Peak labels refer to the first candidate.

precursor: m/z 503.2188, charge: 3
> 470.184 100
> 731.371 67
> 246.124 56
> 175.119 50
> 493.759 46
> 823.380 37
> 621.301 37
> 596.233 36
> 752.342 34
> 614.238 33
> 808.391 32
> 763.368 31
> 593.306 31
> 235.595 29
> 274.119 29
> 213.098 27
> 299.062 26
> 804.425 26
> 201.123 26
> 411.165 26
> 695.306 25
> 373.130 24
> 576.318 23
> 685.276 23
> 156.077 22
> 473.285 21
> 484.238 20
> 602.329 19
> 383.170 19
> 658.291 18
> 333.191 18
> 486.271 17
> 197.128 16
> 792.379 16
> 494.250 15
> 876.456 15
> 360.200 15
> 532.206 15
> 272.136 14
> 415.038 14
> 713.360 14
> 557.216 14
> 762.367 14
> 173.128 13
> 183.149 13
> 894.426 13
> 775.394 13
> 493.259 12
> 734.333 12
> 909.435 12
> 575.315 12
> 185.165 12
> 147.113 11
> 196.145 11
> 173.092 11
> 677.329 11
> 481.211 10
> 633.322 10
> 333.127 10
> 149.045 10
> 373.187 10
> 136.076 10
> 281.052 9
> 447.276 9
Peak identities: 156.077 y1 +H, 213.098 y2 +G, 373.130 y3 +C[Carbamidomethyl], 470.184 y4 +P, 235.595 y4++, 557.216 y5 +S, 614.238 y6 +G, 685.276 y7 +A, 411.165 b4, 621.301 b6 +PI, 752.342 b7 +M, 823.380 b8 +A, 894.426 b9 +A, 596.233 y6-H2O, 734.333 b7-H2O, 383.170 a4, 593.306 a6
Best match: TDGHPIMAAGSPC[Carbamidomethyl]GH
Chance of being right: 99%
Modified residues: carbamidomethylation on C13
Molecular formula: C61H94N20O21S2
Calculated mass: 1506.6344 Da
Share of listed intensity explained: 36%
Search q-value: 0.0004
From protein: WD repeat domain 36 (Wdr36, Q3TAQ9)
Location: 246-260
Species: Mus musculus
Measured neutral mass: 1506.635 Da

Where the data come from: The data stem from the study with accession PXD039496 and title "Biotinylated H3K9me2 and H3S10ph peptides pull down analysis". Taxon: Mus musculus. Recorded for this sample: strain: EGFP-SSC cell line; material: spermatogonial stem cell lysate; time: 48 h differentiation co-culture; extract: biotin-streptavidin peptide pull-down, on-bead digest. Digested with trypsin. MS/MS acquired on Orbitrap Fusion Lumos. Fragment peaks have been charge-reduced to 1+ wherever their charge could be determined.